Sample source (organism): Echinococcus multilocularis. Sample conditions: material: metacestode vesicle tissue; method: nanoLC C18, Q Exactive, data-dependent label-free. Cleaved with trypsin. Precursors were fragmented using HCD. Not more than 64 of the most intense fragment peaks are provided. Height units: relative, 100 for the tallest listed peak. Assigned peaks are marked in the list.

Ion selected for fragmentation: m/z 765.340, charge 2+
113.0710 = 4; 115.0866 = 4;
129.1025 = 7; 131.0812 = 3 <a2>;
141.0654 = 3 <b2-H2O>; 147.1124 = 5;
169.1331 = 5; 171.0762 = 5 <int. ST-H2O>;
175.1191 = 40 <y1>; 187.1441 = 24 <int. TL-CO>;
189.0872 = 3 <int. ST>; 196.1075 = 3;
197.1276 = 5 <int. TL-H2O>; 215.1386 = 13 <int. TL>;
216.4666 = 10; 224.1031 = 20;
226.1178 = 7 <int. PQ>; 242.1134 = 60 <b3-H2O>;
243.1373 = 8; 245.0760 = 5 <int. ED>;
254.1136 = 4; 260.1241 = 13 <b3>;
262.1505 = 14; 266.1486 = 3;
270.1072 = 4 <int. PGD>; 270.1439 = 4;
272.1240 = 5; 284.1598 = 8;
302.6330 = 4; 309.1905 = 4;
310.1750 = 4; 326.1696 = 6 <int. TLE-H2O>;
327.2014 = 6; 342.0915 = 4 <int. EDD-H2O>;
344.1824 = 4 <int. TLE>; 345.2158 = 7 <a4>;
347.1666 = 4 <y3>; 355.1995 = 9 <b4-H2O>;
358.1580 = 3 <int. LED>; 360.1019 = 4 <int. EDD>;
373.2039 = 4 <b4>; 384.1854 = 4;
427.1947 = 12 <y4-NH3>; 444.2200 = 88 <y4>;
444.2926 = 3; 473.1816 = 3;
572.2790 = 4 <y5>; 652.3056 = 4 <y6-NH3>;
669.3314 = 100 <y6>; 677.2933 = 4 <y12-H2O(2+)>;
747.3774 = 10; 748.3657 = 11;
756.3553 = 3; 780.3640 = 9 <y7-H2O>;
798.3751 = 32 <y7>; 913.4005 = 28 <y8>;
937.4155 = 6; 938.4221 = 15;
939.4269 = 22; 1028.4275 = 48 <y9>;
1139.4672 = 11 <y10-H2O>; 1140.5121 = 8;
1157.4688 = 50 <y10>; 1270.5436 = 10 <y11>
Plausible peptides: {"ASTLEDDEPQPGDR": "confident, 99%"}
Modifications: none
Calculated monoisotopic mass: 1528.6641 Da
Explained intensity: 75%
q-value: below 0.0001
Neutral mass: 1528.665 Da